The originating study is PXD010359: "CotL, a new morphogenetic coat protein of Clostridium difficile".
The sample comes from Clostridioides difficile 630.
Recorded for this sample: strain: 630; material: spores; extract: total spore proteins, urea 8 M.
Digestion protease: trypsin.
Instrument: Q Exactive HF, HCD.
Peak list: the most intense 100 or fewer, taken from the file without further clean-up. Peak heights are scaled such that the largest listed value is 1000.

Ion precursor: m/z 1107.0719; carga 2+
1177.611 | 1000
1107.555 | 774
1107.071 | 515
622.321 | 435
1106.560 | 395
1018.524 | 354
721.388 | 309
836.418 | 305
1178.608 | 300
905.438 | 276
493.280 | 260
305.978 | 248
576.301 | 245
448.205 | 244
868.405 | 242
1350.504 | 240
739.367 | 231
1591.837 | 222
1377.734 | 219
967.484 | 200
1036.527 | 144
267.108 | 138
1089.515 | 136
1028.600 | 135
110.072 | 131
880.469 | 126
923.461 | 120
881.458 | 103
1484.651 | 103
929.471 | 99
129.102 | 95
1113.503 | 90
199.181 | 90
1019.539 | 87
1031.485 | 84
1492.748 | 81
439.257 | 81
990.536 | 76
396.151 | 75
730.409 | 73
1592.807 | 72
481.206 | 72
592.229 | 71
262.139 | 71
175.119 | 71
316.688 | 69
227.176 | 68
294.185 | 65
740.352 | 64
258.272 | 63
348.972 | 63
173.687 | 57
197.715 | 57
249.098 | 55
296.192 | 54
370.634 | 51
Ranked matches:
#1 IIEHEVDSIPIVEYKGEDK, high, 99%
Modifications: none
Formula: C99H157N23O34
Monoisotopic mass: 2212.1263 Da
Precursor error: +1.3 ppm
Matched intensity: 66%
Protein match: Transcriptional repressor ccpn (CD630_24120, Q181Z7)
Protein's organism: Clostridioides difficile
Order not shown by the fragments: P10-I11, G16-E17, D18-K19
Identified fragments:
110.072	imm. H
129.102	y1-H2O
199.181	a2
227.176	b2
249.098	int EH-H2O
262.139	y2
267.108	int EH
396.151	int EHE
439.257	int PIVE
448.205	y4
481.206	int HEVD
493.280	b4
576.301	y5
622.321	b5
721.388	b6
739.367	y6
836.418	b7
868.405	y7
905.438	b8-H2O
923.461	b8
929.471	y16²⁺
967.484	y8
1018.524	b9-H2O
1036.527	b9
1107.071	parent²⁺
1177.611	y10
1178.608	y10 isotope
1377.734	y12
1492.748	y13
1591.837	y14